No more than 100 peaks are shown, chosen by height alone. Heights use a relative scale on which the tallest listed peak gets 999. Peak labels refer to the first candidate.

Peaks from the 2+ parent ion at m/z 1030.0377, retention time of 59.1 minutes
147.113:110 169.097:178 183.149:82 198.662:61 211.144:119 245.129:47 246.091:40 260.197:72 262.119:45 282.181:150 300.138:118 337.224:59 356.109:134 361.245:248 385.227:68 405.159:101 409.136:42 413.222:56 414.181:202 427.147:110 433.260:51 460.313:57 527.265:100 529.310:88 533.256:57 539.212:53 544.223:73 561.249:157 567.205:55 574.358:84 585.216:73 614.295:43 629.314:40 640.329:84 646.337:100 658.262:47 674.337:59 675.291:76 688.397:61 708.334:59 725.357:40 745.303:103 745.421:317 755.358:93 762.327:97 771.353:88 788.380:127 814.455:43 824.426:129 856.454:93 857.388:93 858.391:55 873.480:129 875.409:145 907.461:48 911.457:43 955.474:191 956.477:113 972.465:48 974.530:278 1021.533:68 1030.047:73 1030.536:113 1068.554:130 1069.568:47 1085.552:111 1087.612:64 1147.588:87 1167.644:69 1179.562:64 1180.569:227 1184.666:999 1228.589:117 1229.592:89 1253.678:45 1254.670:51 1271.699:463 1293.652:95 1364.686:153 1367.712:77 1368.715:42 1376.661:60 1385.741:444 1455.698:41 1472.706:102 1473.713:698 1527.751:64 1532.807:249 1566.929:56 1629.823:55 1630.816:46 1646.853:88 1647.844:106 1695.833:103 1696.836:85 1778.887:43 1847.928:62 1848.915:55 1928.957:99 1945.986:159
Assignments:
mz,ion
147.113,y1 +K
260.197,y2 +I
361.245,y3 +T
460.313,y4 +V
574.358,y5 +N
688.397,y6 +N
745.421,y7 +G
873.480,y8 +Q
974.530,y9 +T
1087.612,y10 +L
1184.666,y11 +P
1271.699,y12 +S
1385.741,y13 +N
1532.807,y14 +F
1646.853,y15 +N
1945.986,y18 +PAM
211.144,b2 +IP
282.181,b3 +A
413.222,b4 +M
527.265,b5 +N
674.337,b6 +F
788.380,b7 +N
875.409,b8 +S
972.465,b9 +P
1085.552,b10 +L
856.454,y8-NH3
1167.644,y11-NH3
1253.678,y12-H2O
1254.670,y12-NH3
1629.823,y15-NH3
1928.957,y18-NH3
771.353,b7-NH3
183.149,a2
385.227,a4
646.337,a6
1021.533,prec-NH3++
169.097,int. PA
246.091,int. MN
262.119,int. NF
300.138,int. PAM
414.181,int. PAMN
561.249,int. PAMNF
675.291,int. PAMNFN
1630.816,y15-NH3 isotope
1647.844,y15 isotope
Assignment: IPAMNFNSPLTQGNNVTIK
Assignment confidence: almost certain
Could also be: none found
Modifications: none
Precursor error: +2.0 ppm
Matched intensity: 57%
Bond coverage: 18 of 18
From protein: Uncharacterized protein (FUT82_14265, A0A0B7GWS4)
Measured neutral mass: 2058.061 Da

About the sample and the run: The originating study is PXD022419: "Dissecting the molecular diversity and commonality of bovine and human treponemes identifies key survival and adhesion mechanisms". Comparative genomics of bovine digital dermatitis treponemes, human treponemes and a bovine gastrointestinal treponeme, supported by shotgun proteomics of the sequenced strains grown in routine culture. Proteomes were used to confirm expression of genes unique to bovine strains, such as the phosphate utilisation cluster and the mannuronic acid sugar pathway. Proteins were proteolysed with trypsin. Acquired on Q Exactive.